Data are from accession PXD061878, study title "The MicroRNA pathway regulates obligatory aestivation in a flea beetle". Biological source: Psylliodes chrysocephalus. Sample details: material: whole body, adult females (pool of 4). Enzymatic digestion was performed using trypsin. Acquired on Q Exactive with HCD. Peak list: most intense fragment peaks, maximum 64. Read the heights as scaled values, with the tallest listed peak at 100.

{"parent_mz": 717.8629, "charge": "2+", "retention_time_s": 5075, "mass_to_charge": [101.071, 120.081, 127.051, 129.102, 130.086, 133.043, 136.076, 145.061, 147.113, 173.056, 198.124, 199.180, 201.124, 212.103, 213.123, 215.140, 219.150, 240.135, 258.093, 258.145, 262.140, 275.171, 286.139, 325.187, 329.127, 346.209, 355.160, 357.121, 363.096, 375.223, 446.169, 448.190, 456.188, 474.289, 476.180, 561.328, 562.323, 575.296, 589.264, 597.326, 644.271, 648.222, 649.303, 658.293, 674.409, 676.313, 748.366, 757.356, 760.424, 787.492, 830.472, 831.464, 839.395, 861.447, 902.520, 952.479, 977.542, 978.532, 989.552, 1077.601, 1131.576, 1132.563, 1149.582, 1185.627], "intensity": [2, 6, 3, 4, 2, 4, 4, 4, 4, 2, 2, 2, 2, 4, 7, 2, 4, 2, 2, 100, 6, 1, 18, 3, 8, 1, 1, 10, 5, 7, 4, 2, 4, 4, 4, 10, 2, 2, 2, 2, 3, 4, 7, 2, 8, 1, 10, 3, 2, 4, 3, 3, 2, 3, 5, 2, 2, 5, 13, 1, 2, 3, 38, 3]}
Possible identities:
#1 (cam)-DIC(cam)SDILSVLDK 75%
#2 D(cam)IC(cam)SDILSVLDK 10%
The doubt is over which residue is modified.
Protein: 14-3-3 protein epsilon (PSYICH_LOCUS3145, A0A9P0CH04)
Position in protein: 95-106
Neutral mass: 1433.711 Da
Annotated peaks, assuming the first: {"a2+": 258.15, "y10+": 1149.58, "b2+": 286.14, "y9+": 989.55, "y5+": 561.33, "y6+": 674.41, "y3+": 375.22, "y2+": 262.14, "y8+": 902.52, "internal C(cam)SD": 363.10, "a1+": 145.06, "y1+": 147.11, "internal IC(cam)SD": 476.18, "b3+": 446.17, "y7+": 787.49, "Imm-C(cam)": 133.04, "y1-H2O+": 129.10, "y4+": 474.29, "y10-NH3+": 1132.56, "y10++": 575.30, "y1-NH3+": 130.09, "internal LS": 201.12, "b1+": 173.06, "y10-H2O+": 1131.58}